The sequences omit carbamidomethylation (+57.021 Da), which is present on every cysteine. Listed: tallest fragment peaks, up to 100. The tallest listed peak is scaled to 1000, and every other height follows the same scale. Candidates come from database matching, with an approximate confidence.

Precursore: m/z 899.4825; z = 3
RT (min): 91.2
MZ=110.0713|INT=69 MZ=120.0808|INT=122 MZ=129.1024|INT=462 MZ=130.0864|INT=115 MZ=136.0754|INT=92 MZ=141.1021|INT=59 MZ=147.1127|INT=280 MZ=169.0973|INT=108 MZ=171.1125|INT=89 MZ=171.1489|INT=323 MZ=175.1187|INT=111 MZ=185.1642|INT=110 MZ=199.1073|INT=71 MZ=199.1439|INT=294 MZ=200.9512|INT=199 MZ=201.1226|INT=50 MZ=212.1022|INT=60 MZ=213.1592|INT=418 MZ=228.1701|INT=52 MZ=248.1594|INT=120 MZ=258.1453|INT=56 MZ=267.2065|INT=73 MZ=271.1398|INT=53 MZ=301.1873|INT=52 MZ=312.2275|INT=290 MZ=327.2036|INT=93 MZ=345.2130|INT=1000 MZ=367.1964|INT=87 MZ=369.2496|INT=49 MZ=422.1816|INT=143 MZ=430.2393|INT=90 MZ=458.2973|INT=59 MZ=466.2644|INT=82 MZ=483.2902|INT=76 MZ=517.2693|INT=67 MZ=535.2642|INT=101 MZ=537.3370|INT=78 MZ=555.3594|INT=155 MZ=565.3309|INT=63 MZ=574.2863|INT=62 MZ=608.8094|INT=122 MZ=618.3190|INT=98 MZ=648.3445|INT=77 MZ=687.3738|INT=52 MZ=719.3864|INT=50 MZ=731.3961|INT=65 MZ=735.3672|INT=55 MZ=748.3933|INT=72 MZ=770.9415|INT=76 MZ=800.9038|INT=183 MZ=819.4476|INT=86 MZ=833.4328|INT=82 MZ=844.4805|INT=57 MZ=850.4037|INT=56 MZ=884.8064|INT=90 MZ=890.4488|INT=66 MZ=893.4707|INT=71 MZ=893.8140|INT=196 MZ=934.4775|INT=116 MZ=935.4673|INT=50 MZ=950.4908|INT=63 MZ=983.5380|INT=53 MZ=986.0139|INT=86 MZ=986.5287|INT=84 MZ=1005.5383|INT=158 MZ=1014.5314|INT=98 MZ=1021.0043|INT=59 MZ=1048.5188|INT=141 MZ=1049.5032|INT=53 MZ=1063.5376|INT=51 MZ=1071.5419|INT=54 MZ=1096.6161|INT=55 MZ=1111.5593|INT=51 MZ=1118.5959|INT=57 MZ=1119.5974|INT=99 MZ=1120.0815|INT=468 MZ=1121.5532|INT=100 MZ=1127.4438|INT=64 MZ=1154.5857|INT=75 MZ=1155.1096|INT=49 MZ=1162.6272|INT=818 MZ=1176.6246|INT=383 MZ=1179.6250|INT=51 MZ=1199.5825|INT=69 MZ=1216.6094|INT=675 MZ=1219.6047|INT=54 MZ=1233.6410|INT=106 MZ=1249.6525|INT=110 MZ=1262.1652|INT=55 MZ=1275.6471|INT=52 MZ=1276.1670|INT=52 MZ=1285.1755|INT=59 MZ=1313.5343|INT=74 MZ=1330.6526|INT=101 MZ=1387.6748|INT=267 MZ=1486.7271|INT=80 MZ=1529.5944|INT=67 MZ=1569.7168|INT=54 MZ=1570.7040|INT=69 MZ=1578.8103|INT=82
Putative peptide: VVISRPTGPSGQGNLDISVAGPNIPTK with a sodium ion in place of a proton (+21.982 Da) (unlocalised) - probable
Neutral mass: 2695.426 Da
Explained peaks: 345.21 y3, 1162.63 b12-NH3, 1216.61 y12-NH3, 1120.08 b23^2, 129.10 y1-H2O, 213.16 internal VI, 1176.62 b24^2, 171.15 a2, 199.14 b2, 312.23 b3, 147.11 y1, 893.81 p-NH3^3, 800.90 b16^2, 555.36 b5, 608.81 y12-NH3^2, 248.16 y2, 130.09 y1-NH3, 1249.65 y25^2, 185.16 internal VI-CO, 1233.64 y12, 1014.53 b21^2, 327.20 y3-H2O, 171.11 internal VA, 986.01 b20^2, 833.43 y25^3, 199.11 internal PT, 893.47 p-H2O^3, 950.49 b19^2, 212.10 internal PN, 458.30 y4, 258.15 internal SVA, 1096.62 y11, 1071.54 y22^2, 983.54 y10, 1275.65 b26^2, 1111.56 b23-NH3^2, 935.47 y19-NH3^2, 201.12 internal IS

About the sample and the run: Organism(s): Tenebrio molitor. The sample: material: ovary; time: 1 days post-eclosion. Cleaved with trypsin. Mass spectrometer: Q Exactive HF. Fragmentation method: HCD.